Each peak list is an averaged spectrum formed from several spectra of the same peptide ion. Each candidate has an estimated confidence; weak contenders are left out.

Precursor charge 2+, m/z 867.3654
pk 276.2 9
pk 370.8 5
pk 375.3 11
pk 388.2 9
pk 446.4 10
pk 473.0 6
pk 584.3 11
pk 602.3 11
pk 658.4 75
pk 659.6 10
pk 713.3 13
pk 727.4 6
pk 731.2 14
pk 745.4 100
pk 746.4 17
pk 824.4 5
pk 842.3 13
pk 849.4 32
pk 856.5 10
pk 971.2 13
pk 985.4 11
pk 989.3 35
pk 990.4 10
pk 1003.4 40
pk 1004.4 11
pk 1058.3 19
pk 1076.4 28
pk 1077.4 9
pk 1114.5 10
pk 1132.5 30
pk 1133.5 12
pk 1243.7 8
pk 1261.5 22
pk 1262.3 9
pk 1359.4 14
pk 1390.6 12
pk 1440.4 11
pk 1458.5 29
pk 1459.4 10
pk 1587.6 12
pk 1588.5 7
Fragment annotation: 276.2: y2 +EK | 375.3: y3 +V | 446.4: y4 +A | 658.4: y6 +PD | 745.4: y7 +S | 1003.4: y9 +EE | 1132.5: y10 +E | 1261.5: y11 +E | 1390.6: y12 +E | 473.0: b4 | 602.3: b5 +E | 731.2: b6 +E | 989.3: b8 +EE | 1076.4: b9 +S | 1359.4: b12 +PDA | 1458.5: b13 +V | 1587.6: b14 +E | 727.4: y7-H2O | 985.4: y9-H2O | 1114.5: y10-H2O | 584.3: b5-H2O | 713.3: b6-H2O | 842.3: b7-H2O | 1058.3: b9-H2O | 659.6: y6 M+1 | 746.4: y7 M+1 | 990.4: b8 M+1 | 1004.4: y9 M+1 | 1077.4: b9 M+1 | 1133.5: y10 M+1 | 1262.3: y11 M+1 | 1459.4: b13 M+1 | 1588.5: b14 M+1
Top candidate: EDVEEEEESPDAVEK (confident)
PTMs: none | Molecular formula: C70H108N16O35 | Monoisotopic mass: 1732.7163 Da | Intensity explained: 87% | Bond coverage: 10 of 14 | Source protein: Putative G3BP-like protein (nxt3, O94260) | Taxon: Schizosaccharomyces pombe

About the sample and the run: Material from Schizosaccharomyces pombe was analysed. Fragmentation was done with CID. MS2 resolution: low (0.5 m/z tolerance).